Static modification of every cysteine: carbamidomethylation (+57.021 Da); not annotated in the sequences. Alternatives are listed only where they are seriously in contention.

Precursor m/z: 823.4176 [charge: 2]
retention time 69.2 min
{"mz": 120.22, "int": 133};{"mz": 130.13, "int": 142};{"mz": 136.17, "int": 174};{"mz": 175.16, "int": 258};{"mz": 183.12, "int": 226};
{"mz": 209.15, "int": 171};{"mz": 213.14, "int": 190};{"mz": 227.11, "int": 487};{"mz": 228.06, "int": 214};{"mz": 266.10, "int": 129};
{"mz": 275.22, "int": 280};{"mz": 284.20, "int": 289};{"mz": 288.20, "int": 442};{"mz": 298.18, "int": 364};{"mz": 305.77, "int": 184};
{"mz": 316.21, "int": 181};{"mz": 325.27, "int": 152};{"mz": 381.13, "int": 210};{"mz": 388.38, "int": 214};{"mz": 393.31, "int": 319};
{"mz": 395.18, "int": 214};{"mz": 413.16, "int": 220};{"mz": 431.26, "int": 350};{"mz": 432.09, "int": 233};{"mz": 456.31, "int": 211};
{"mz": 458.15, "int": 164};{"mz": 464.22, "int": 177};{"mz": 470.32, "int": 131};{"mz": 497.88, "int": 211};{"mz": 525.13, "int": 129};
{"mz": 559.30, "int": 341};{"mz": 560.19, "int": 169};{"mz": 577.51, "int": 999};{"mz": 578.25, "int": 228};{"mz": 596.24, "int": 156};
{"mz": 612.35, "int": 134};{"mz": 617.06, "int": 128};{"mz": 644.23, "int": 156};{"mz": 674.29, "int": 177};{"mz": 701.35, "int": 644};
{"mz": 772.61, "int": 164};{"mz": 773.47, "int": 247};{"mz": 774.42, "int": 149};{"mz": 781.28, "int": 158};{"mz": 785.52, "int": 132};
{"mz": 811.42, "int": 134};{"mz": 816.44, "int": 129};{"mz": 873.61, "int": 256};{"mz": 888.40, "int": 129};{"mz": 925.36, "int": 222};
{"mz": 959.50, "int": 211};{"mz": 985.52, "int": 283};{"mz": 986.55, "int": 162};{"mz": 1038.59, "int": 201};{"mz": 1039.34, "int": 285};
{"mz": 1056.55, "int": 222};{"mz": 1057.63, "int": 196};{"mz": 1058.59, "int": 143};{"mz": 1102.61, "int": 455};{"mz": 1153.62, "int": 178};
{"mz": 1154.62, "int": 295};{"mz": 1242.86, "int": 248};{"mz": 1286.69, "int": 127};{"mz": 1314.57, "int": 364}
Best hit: [Acetyl]-TTADITQTAPTDLGAK - 99%
Mods: acetylation on the N-terminus | Elemental formula: C69H116N18O28 | Precursor mass error: +0.0 ppm | Intensity explained: 31% | Residues whose order the peaks leave open: T1-A3, T6-Q7, P10-D12, G14-K16
Ions assigned: 130.13 -> y1-NH3 | 227.11 -> b2-H2O | 275.22 -> y3 | 288.20 -> a3 | 298.18 -> b3-H2O | 316.21 -> b3 | 388.38 -> y4 | 413.16 -> b4-H2O | 431.26 -> b4 | 701.35 -> y7 | 772.61 -> y8 | 773.47 -> b7 | 774.42 -> b7 13C | 873.61 -> y9 | 1102.61 -> y11

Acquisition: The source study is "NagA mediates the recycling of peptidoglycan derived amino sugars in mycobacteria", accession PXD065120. The sample comes from Mycolicibacterium smegmatis. The sample: material: whole cells; medium: Middlebrook 7H9; time: mid-exponential phase (OD600 0.8); genotype: wild type. Proteins were proteolysed with trypsin. Acquisition instrument: Orbitrap Fusion. Low-resolution MS/MS; allow 0.5 m/z on fragment masses.